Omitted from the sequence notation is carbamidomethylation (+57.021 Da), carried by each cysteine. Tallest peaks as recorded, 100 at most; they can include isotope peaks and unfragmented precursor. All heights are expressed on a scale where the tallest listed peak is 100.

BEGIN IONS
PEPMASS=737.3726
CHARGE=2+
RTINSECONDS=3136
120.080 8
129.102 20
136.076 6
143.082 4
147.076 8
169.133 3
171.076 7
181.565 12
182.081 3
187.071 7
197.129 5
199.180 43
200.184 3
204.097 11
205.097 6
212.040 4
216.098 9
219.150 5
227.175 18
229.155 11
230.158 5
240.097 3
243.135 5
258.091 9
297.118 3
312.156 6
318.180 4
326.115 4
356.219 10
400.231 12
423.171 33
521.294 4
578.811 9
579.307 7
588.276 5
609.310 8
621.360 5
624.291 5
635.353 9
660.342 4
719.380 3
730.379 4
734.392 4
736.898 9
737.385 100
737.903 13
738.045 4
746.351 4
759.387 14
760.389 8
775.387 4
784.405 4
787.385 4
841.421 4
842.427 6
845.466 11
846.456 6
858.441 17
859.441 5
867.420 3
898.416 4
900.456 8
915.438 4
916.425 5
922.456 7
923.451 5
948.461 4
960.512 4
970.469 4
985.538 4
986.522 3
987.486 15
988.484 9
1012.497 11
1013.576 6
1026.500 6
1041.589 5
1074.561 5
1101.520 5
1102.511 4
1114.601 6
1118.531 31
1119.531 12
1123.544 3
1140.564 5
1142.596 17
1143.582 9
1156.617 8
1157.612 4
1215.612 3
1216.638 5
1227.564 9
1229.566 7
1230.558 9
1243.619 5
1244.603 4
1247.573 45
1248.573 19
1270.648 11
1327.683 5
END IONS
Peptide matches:
* LIEMEQRLEQGQ 99%
Elemental formula: C61H104N18O22S
Error: +0.9 ppm
Share of listed intensity explained: 37%
Backbone bonds with an ion: 9 of 11
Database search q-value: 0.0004
Protein match: Creatine kinase B-type (CKB, P12277)
Residues: 360-371
Protein's organism: Homo sapiens
Neutral mass: 1472.731 Da
Explained peaks: 147.076 y1, 187.071 y2-NH3, 199.180 a2, 200.184 a2 iso1, 204.097 y2, 227.175 b2, 356.219 b3, 624.291 y10^2+, 730.379 y6, 841.421 y7-NH3, 858.441 y7, 859.441 y7 iso1, 900.456 b7, 970.469 y8-NH3, 987.486 y8, 988.484 y8 iso1, 1101.520 y9-NH3, 1118.531 y9, 1119.531 y9 iso1, 1142.596 b9, 1229.566 y10-H2O, 1230.558 y10-NH3, 1247.573 y10, 1248.573 y10 iso1, 1270.648 b10, 1327.683 b11

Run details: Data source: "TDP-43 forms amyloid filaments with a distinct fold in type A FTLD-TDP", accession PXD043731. Sample organism: Homo sapiens. The protein sample was treated with chymotrypsin for digestion. Spectra from Orbitrap Eclipse, fragmentation method HCD.